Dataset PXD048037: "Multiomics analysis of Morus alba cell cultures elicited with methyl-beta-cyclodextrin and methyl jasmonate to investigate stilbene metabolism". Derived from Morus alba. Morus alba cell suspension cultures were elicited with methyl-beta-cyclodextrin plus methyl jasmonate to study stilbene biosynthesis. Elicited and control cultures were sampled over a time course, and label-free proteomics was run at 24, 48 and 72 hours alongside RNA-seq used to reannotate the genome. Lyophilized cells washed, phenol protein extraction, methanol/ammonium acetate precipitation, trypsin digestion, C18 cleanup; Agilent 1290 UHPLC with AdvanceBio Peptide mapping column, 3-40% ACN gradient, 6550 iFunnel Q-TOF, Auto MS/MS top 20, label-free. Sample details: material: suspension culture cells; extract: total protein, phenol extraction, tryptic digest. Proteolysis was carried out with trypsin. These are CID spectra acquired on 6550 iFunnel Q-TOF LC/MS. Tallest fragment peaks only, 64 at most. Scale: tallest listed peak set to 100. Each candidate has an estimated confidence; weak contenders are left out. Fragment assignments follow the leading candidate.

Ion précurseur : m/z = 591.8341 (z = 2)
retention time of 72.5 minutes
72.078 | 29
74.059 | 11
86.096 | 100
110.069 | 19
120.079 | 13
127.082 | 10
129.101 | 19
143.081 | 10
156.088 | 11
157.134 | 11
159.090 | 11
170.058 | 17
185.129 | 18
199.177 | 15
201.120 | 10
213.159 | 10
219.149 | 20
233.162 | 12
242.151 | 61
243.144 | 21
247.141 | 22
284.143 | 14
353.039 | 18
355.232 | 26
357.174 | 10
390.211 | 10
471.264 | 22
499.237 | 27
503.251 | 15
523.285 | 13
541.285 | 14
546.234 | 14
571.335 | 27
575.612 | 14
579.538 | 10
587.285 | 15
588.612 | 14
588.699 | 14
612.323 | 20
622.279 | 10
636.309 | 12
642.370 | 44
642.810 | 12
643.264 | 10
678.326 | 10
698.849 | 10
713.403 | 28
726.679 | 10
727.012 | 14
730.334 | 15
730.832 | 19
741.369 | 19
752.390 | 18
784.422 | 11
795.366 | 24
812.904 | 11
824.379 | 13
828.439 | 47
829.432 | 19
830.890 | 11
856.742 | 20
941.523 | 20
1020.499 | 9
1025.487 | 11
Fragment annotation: 571.335: y4, 642.370: y5, 713.403: y6, 828.439: y7, 941.523: y8, 471.264: y8^2+, 242.151: b3, 355.232: b4, 612.323: b7, 523.285: b6-H2O, 86.096: imm. L/I, 159.090: imm. W
Match: AGLIDAAPWIR (prob. 99%)
Mods: none | Formula: C55H87N15O14 | Error: -1.7 ppm | Matched intensity: 36% | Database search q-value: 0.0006 | Observed mass: 1181.654 Da